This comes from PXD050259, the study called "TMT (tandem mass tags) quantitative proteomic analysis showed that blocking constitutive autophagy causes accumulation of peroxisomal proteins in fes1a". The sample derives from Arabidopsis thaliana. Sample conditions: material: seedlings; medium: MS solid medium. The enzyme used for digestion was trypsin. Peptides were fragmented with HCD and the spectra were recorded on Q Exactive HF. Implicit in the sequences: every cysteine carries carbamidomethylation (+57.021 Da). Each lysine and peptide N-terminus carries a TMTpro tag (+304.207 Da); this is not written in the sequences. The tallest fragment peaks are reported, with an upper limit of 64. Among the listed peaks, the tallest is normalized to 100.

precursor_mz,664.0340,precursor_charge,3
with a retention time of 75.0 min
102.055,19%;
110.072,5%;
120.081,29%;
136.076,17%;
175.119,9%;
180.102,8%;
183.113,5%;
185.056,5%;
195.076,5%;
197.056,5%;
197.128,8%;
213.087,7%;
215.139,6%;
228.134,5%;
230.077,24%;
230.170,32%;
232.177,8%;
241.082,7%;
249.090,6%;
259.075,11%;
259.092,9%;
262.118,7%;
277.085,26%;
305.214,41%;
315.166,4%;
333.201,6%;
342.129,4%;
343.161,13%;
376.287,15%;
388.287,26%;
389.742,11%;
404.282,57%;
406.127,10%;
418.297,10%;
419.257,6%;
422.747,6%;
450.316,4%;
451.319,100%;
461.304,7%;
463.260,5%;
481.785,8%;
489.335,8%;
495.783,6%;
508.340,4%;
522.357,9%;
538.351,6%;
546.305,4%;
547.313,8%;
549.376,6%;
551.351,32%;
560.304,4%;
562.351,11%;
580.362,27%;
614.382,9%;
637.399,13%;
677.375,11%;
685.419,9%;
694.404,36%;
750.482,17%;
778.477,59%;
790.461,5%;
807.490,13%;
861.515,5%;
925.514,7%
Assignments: 451.319 [y1+] | 580.362 [y2+] | 694.404 [y3+] | 807.490 [y4+] | 404.282 [b1+] | 551.351 [b2+] | 778.477 [b4+] | 925.514 [b5+] | 562.351 [y2-H2O+] | 677.375 [y3-NH3+] | 790.461 [y4-NH3+] | 861.515 [b5-CH4SO+] | 376.287 [a1+] | 637.399 [a3+] | 750.482 [a4+] | 228.134 [int(NI)] | 241.082 [int(EE-H2O)] | 249.090 [int(M[+15.9949]E-CO)] | 259.075 [int(M[+15.9949]E-H2O)] | 259.092 [int(EE)] | 262.118 [int(FN)] | 277.085 [int(M[+15.9949]E)] | 406.127 [int(M[+15.9949]EE)] | 102.055 [immonium E] | 120.081 [immonium F] | 305.214 [intact tag]
Putative peptide: VFNIM[+15.9949]EELNEK (confidence 99%)
Modified residues: oxidation on M5; Calculated mass: 1989.0738 Da; Mass error: +3.2 ppm; Bond coverage: 8 of 10; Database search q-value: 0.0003; Observed mass: 1989.080 Da; Stretches of unproven order: N3-I4